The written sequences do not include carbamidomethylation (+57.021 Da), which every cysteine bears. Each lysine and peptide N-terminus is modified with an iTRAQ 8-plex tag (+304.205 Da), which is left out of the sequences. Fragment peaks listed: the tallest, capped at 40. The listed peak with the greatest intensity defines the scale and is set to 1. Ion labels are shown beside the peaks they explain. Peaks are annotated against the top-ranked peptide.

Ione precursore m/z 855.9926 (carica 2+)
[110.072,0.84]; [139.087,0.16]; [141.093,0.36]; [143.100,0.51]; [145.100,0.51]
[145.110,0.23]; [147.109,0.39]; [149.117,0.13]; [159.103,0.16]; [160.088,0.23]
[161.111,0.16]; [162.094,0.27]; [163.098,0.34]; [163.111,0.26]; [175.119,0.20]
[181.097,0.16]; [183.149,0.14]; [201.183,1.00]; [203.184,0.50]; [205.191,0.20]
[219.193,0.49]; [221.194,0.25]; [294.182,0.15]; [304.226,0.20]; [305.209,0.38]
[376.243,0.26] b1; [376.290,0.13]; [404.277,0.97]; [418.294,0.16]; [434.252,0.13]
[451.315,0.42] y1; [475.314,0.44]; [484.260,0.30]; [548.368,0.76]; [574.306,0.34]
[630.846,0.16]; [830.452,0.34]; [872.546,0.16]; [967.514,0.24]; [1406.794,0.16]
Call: ASFTTFTVTK - 60%; or LGPETFRQRFR - 5%
Different peptides fit this precursor.
Observed mass: 1709.971 Da

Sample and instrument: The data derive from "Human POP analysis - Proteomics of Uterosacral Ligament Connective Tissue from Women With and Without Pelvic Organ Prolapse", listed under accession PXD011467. The sample was sourced from Homo sapiens. Peptides were produced with trypsin as the protease. Instrument for these spectra: Q Exactive.